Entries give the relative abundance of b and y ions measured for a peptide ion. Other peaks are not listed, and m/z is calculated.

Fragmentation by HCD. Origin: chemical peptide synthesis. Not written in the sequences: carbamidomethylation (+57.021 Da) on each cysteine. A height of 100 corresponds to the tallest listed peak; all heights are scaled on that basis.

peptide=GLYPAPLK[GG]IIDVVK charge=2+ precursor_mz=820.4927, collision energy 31
147.113 6 y1
171.113 4 b2
246.181 5 y2
334.176 8 b3
345.250 4 y3
431.229 5 b4
460.277 4 y4
502.266 3 b5
569.863 72 y9^2
573.361 4 y5
605.382 9 y10^2
653.908 100 y11^2
686.445 6 y6
735.440 33 y12^2
928.583 6 y7
1041.667 3 y8
1138.719 40 y9
1209.757 10 y10
1306.809 38 y11

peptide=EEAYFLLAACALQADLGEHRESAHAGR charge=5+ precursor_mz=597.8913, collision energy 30
175.119 2 y1
259.092 3 b2
303.178 2 y3
330.130 7 b3
402.862 3 y11^3
440.236 1 y4
440.557 9 y12^3
442.228 3 y8^2
478.899 4 y13^3
493.193 6 b4
502.578 14 y14^3
510.758 16 y9^2
511.274 8 y5
545.265 10 y15^3
575.279 3 y10^2
582.959 19 y16^3
598.306 9 y6
603.790 31 y11^2
606.638 18 y17^3
640.261 11 b5
659.982 27 y18^3
660.332 70 y12^2
683.661 16 y19^3
707.340 13 y20^3
717.845 36 y13^2
727.348 2 y7
745.035 4 y21^3
753.345 100 b6
817.393 65 y15^2
866.429 8 b7
873.935 42 y16^2
909.454 31 y17^2
937.467 3 b8
989.469 7 y18^2
1024.988 4 y19^2
1060.506 2 y20^2

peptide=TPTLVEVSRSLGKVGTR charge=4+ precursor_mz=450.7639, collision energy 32
175.119 23 y1
199.108 38 b2
216.632 12 y4^2
276.167 3 y2
280.679 4 y5^2
300.155 5 b3
309.190 3 y6^2
333.188 64 y3
387.235 8 y11^3
409.248 2 y8^2
413.239 5 b4
430.249 12 y12^3
432.257 39 y4
456.933 1 b13^3
463.272 52 y13^3
487.299 3 y9^2
489.956 1 b14^3
492.280 1 b9^2
500.967 30 y14^3
512.308 3 b5
530.815 24 y10^2
534.649 39 y15^3
535.796 2 b10^2
560.352 2 y5
567.000 22 y16^3
580.349 53 y11^2
617.373 7 y6
620.848 2 b12^2
641.350 2 b6
644.870 92 y12^2
684.896 1 b13^2
694.404 100 y13^2
750.946 20 y14^2
801.470 11 y15^2
817.489 2 y8

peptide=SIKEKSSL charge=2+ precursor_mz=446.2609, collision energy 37
132.102 31 y1
201.123 21 b2
219.134 24 y2
306.166 5 y3
329.218 3 b3
337.198 5 b6^2
346.203 15 y6^2
380.714 2 b7^2
402.745 3 y7^2
434.261 55 y4
458.261 14 b4
563.304 37 y5
586.356 4 b5
673.388 17 b6
691.398 100 y6
760.420 2 b7

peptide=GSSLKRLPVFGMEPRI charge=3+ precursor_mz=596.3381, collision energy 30
132.102 27 y1
145.061 7 b2
232.093 4 b3
237.140 3 b5^2
315.190 6 b6^2
323.173 3 y5^2
345.177 2 b4
371.732 6 b7^2
385.256 100 y3
420.259 6 b8^2
425.218 8 y7^2
469.793 41 b9^2
514.298 18 y4
523.279 8 y9^2
543.327 25 b10^2
571.838 9 b11^2
629.373 7 b6
637.358 13 b12^2
645.339 18 y5
657.871 22 y11^2
701.879 46 b13^2
702.360 100 y6
721.919 50 y12^2
742.457 14 b7
778.461 52 y13^2
821.977 26 y14^2
849.429 80 y7
938.578 13 b9
948.497 10 y8
1045.550 7 y9

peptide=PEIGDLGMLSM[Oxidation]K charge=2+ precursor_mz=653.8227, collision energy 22
227.103 100 b2
340.187 29 b3
512.235 29 b5
625.319 29 b6
682.326 29 y6
795.410 43 y7
967.459 57 y9
1080.543 86 y10

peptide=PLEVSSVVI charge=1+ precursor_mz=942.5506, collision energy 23
211.144 2 b2
340.187 19 b3
439.255 38 b4
504.303 1 y5
526.287 22 b5
603.371 4 y6
613.319 24 b6
712.388 76 b7
732.414 2 y7
811.456 100 b8

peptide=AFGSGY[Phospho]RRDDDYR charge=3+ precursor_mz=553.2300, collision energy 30
175.119 11 y1
219.113 16 b2
276.134 4 b3
338.182 96 y2
453.209 10 y3
545.727 8 b9^2
568.236 6 y4
603.240 22 b10^2
660.754 100 b11^2
683.263 7 y5
691.778 12 y10^2
720.289 79 y11^2
793.823 10 y12^2

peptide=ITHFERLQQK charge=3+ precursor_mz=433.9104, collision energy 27
147.113 4 y1
215.139 10 b2
275.171 2 y2
352.198 3 b3
392.709 2 b6^2
401.233 3 y6^2
474.767 30 y7^2
513.280 4 b8^2
516.314 1 y4
543.296 100 y8^2
577.309 4 b9^2
593.820 83 y9^2
672.415 1 y5
784.410 2 b6
801.458 6 y6
948.526 14 y7

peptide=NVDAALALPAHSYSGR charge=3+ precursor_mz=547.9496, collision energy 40
175.119 18 y1
214.119 19 b2
232.140 3 y2
319.172 5 y3
329.146 30 b3
353.667 34 y6^2
389.186 9 y7^2
400.183 3 b4
437.712 41 y8^2
471.220 1 b5
482.236 11 y4
494.254 8 y9^2
529.773 2 y10^2
569.268 32 y5
586.315 2 y11^2
706.327 15 y6
777.364 13 y7
874.417 100 y8
987.501 12 y9
1058.538 15 y10
1171.622 3 y11

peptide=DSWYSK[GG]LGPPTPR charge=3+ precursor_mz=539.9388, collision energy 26
175.119 4 y1
203.066 14 b2
235.640 4 y4^2
272.172 8 y2
284.166 95 y5^2
312.677 13 y6^2
369.219 2 y7^2
373.219 4 y3
389.146 21 b3
441.193 2 b6^2
470.272 95 y4
490.288 10 y8^2
497.735 2 b7^2
526.246 3 b8^2
533.804 32 y9^2
552.209 10 b4
567.325 98 y5
615.336 60 y10^2
624.346 100 y6
639.241 4 b5
708.375 27 y11^2
737.430 23 y7
751.891 2 y12^2
881.379 6 b6
979.568 2 y8
994.463 6 b7
1051.484 11 b8
1066.600 4 y9

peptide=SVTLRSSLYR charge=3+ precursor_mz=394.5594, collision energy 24
175.119 1 y1
187.108 5 b2
447.761 5 y7^2
451.266 2 y3
498.285 100 y8^2
547.819 3 y9^2
625.330 1 y5

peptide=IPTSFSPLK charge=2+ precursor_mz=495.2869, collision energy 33
147.113 16 y1
211.144 11 b2
260.197 4 y2
312.192 1 b3
357.250 37 y3
438.745 100 y8^2
444.282 16 y4
591.350 10 y5
633.324 4 b6
678.382 55 y6
730.377 4 b7
779.430 86 y7
876.483 47 y8